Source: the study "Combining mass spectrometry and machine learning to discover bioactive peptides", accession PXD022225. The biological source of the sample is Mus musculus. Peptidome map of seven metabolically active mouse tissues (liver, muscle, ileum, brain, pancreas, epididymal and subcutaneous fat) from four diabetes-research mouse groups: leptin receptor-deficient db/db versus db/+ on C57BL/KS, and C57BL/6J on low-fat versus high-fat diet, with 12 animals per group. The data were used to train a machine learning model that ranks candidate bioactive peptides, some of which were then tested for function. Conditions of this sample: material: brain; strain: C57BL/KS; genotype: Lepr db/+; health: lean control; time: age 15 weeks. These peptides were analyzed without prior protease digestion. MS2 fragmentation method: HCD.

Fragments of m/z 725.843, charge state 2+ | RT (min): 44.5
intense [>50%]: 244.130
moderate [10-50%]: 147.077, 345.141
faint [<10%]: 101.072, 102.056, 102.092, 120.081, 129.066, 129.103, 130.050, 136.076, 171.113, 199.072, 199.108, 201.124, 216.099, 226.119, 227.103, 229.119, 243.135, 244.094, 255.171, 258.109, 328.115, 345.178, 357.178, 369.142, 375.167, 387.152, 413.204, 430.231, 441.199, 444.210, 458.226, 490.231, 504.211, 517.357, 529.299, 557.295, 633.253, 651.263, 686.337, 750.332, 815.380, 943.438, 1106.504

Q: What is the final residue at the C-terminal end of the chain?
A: Glutamine [Q].

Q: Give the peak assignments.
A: y1 +Q (147.077), y2 +P (244.130), y3 +T (345.178), b2 +TN (216.099), b3 +E (345.141), b4 +I (458.226), b5 +V (557.295), b6 +E (686.337), b7 +E (815.380), b8 +Q (943.438), b9 +Y (1106.504), y1-18 (129.066), y1-17 (130.050), y2-18 (226.119), y2-17 (227.103), y4-18 (490.231), b2-17 (199.072), b3-17 (328.115), b4-17 (441.199), a4 (430.231), a5 (529.299), int. TP-28 (171.113), int. TP (199.108), int. VE-28 (201.124), int. VE (229.119), int. EI (243.135), int. NE (244.094), int. EQ (258.109), int. NEI (357.178), int. EEQ-18 (369.142), int. EEQ (387.152), immonium Q (101.072), immonium E (102.056), immonium Y (136.076)

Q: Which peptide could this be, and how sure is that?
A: TNEIVEEQYTPQ [99%]

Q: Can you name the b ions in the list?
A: b2, b3, b4, b5, b6, b7, b8 and b9.

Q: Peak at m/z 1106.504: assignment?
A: At m/z 1106.504 the ion is b9, which denotes the first 9 residues (TNEIVEEQY), charge 1+.

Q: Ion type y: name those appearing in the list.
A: y1, y2 and y3.